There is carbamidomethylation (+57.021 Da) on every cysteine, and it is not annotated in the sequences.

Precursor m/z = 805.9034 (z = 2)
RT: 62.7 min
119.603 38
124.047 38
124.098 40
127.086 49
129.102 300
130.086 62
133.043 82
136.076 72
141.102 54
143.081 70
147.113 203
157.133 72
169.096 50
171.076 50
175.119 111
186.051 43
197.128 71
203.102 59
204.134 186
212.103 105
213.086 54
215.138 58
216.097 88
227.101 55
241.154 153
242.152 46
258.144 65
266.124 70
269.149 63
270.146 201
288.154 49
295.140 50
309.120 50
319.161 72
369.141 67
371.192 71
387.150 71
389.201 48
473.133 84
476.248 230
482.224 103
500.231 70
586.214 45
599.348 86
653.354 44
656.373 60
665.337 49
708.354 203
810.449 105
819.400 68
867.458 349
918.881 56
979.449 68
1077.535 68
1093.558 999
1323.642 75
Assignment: SSITEPEGPGGPNIQK [high]
Modifications: none
Calculated monoisotopic mass: 1609.7948 Da
Mass error: -1.6 ppm
Explained intensity: 52%
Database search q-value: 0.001
Organism: Mus musculus
Observed mass: 1609.792 Da
Assigned peaks: 1093.56 [y11] | 867.46 [y9] | 129.10 [y1-H2O] | 147.11 [y1] | 270.15 [b3-H2O] | 212.10 [PN internal] | 810.45 [y8] | 599.35 [y5] | 1323.64 [y13] | 197.13 [IT-H2O internal] | 371.19 [b4-H2O] | 500.23 [b5-H2O] | 258.14 [y2-NH3] | 130.09 [y1-NH3] | 656.37 [y6] | 215.14 [IT internal] | 227.10 [EP internal] | 288.15 [b3] | 389.20 [b4]

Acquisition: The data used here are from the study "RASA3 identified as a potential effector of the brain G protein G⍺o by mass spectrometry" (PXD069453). This sample is of Mus musculus origin. Sample conditions: material: whole brain lysate immunoprecipitate; treatment: anti-Gαo IP, GTPγS; dose: 100 µM nucleotide; extract: gel plug in-gel tryptic digest. Digestion was done with trypsin. The spectra come from Q Exactive Plus, and fragmentation was by HCD.